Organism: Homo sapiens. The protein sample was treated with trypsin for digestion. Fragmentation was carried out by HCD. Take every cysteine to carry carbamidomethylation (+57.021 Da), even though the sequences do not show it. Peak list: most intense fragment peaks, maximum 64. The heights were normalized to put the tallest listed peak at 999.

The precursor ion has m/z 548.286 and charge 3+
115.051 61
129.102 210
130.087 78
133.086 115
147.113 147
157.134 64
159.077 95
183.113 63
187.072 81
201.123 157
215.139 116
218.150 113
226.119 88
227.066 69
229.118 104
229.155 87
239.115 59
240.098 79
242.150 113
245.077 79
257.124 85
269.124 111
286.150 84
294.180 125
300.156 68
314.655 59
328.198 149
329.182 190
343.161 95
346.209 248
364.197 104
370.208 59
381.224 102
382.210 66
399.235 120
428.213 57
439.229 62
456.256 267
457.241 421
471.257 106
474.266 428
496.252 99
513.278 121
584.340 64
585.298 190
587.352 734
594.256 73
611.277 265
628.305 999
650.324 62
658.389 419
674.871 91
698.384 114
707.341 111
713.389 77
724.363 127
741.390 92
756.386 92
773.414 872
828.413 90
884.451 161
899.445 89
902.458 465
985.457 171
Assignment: [Carbamyl]-NKLNDLEDALQQAK (0.99)
Molecular formula: C68H115N21O26
Share of listed intensity explained: 85%
Stretches of unproven order: N1-K2
What each peak is:
- 147.113: y1
- 218.150: y2
- 346.209: y3
- 474.266: y4
- 587.352: y5
- 294.180: y5++
- 658.389: y6
- 773.414: y7
- 902.458: y8
- 286.150: b2
- 399.235: b3
- 513.278: b4
- 628.305: b5
- 314.655: b5++
- 741.390: b6
- 985.457: b8
- 585.298: b10++
- 129.102: y1-H2O
- 130.087: y1-NH3
- 201.123: y2-NH3
- 328.198: y3-H2O
- 329.182: y3-NH3
- 456.256: y4-H2O
- 457.241: y4-NH3
- 756.386: y7-NH3
- 884.451: y8-H2O
- 269.124: b2-NH3
- 381.224: b3-H2O
- 382.210: b3-NH3
- 496.252: b4-NH3
- 611.277: b5-NH3
- 724.363: b6-NH3
- 713.389: a6
- 159.077: internal DA-CO
- 187.072: internal DA
- 227.066: internal ED-H2O
- 229.118: internal DL
- 242.150: internal LQ
- 245.077: internal ED
- 257.124: internal QQ
- 300.156: internal DAL
- 343.161: internal LND
- 370.208: internal LQQ
- 428.213: internal DALQ
- 471.257: internal KLND